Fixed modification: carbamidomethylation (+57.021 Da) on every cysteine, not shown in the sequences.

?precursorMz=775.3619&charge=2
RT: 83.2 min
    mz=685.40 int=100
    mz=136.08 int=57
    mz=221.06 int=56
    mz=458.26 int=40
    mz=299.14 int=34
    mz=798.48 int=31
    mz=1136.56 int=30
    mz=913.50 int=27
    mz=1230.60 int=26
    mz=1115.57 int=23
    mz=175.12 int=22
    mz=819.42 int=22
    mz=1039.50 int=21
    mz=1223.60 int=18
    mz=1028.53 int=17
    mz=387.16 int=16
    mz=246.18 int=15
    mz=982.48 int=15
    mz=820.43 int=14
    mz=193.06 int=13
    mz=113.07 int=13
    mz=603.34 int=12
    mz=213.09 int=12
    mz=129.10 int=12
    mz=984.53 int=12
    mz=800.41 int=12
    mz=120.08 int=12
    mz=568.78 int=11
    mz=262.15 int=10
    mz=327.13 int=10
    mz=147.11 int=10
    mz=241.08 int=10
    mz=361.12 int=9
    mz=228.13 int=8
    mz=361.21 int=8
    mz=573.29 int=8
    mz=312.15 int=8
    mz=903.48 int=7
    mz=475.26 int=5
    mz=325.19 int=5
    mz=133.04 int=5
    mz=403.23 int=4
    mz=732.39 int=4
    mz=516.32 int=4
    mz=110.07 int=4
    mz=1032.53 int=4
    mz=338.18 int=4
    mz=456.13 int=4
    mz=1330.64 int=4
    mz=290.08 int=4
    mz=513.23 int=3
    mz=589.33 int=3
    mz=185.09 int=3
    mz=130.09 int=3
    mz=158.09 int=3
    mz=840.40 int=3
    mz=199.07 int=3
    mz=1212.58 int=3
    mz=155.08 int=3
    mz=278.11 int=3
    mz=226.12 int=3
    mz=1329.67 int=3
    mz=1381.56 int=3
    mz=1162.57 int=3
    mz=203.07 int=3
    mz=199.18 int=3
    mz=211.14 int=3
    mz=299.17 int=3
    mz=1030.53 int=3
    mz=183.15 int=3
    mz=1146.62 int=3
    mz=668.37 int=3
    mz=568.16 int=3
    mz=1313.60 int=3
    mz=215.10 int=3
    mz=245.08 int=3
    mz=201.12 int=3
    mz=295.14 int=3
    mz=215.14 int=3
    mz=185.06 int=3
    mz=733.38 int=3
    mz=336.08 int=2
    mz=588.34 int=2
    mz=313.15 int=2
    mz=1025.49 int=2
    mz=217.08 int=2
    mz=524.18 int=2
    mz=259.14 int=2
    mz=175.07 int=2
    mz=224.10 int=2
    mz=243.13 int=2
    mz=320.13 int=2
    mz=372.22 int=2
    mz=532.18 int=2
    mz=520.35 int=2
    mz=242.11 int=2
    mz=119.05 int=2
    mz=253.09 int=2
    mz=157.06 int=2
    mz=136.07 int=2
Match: YYSPGYSESLLDR
Posterior probability: 0.99
Lower-ranked matches: nothing close
Formula: C70H100N16O24
Calculated monoisotopic mass: 1548.7096 Da
Mass error: -0.3 ppm
Matched intensity: 28%
Bonds covered: 10 of 12
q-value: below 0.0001
Protein's organism: Mytilus edulis
Peak labels:
mz,ion
136.08,imm. Y
158.09,y(1)-NH3
175.12,y(1)
224.10,int. SPG-H2O
242.11,int. SPG
299.14,a(2)
327.13,b(2)
403.23,y(3)
516.32,y(4)
568.78,y(10)++
603.34,y(5)
732.39,y(6)
819.42,y(7)
982.48,y(8)
1039.50,y(9)
1136.56,y(10)
1223.60,y(11)

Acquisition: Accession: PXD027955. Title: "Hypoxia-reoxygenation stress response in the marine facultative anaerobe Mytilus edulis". Biological source: Mytilus edulis. Recorded for this sample: material: digestive gland mitochondria; extract: phosphoprotein enrichment; treatment: hypoxia-reoxygenation (10 min anoxia, 15 min reoxygenation). Cleaved with trypsin. For these measurements the instrument was Q Exactive.